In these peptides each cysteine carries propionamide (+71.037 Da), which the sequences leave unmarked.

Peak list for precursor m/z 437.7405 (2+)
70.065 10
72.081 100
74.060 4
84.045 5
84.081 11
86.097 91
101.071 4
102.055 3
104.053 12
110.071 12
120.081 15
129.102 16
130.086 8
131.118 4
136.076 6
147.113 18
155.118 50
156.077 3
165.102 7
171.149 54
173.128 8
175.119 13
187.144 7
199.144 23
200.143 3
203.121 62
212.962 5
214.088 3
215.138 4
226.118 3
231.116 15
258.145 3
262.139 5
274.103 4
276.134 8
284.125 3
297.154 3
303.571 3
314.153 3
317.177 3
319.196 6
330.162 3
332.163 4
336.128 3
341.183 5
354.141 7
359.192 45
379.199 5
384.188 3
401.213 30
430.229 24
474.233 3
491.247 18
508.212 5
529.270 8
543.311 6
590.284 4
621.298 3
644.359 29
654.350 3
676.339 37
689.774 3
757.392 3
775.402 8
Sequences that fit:
* VMTIAPDK - secure
PTMs: none
Calculated monoisotopic mass: 873.4630 Da
Mass error: +3.9 ppm
Backbone bonds with an ion: 7 of 7
From protein: 3-hydroxyacyl-CoA dehydrogenase type-2 (HSD17B10, A0AAA9RY48)
Protein positions: 193-200
Species: Bos taurus
Precursor neutral mass: 873.466 Da
Order not fixed by the main ion series: none
Peak identities:
mz,ion
70.065,P immonium
72.081,V immonium
74.060,T immonium
84.081,K-NH3 immonium
86.097,L/I immonium
104.053,M immonium
129.102,y1-H2O
130.086,y1-NH3
147.113,y1
187.144,internal TI-CO
203.121,a2
215.138,internal TI
231.116,b2
262.139,y2
284.125,internal APD
314.153,b3-H2O
332.163,b3
341.183,y3-H2O
359.192,y3
379.199,y7-H2O++
430.229,y4
543.311,y5
644.359,y6
757.392,y7-H2O
775.402,y7
Another precursor seems to contribute: SEHPGLSIGDTAK/3 at m/z 437.89, with y3 319.196, b3 354.141, y5 491.247, b5 508.212, b6 621.298

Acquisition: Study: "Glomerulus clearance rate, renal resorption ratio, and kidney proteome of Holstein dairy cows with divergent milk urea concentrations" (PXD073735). Sample origin: Bos taurus. The sample: strain: German Holstein; material: kidney cortex and medulla; medium: total mixed ration, 15% crude protein. The protease here was trypsin. The experiment used Q Exactive HF as its mass spectrometer.